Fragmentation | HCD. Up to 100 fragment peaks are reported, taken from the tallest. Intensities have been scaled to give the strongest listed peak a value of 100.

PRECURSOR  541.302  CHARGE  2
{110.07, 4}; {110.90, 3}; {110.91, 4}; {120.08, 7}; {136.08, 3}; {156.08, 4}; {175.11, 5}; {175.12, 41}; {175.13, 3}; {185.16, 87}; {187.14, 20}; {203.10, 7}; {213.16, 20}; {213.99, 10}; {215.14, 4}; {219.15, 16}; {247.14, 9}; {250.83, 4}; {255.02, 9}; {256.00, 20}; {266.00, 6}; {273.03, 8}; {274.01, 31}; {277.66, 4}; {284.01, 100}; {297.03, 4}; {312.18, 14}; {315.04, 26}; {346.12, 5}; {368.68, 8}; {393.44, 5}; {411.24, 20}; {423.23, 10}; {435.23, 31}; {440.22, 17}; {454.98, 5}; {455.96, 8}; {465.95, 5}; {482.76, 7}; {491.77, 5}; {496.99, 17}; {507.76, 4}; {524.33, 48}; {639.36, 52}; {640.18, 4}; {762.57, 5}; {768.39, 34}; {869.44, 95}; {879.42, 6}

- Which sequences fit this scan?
  VLTEDIVHR
Confidence in the match: 99%

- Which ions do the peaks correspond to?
  869.44 y7; 185.16 a2; 639.36 y5; 524.33 y4; 175.12 y1; 768.39 y6; 435.23 y7^2; 213.16 b2; 187.14 internal-LT-CO; 411.24 y3; 312.18 y2; 482.76 y8-H2O^2; 491.77 y8^2; 346.12 internal-TED; 110.07 immonium H; 215.14 internal-LT

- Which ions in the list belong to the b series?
  b2.

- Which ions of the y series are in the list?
  y1, y2, y3, y4, y5, y6, y7 and y8.

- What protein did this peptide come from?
  PRELI domain-containing protein 1, mitochondrial (PRELID1, Q9Y255), residues 34 to 42.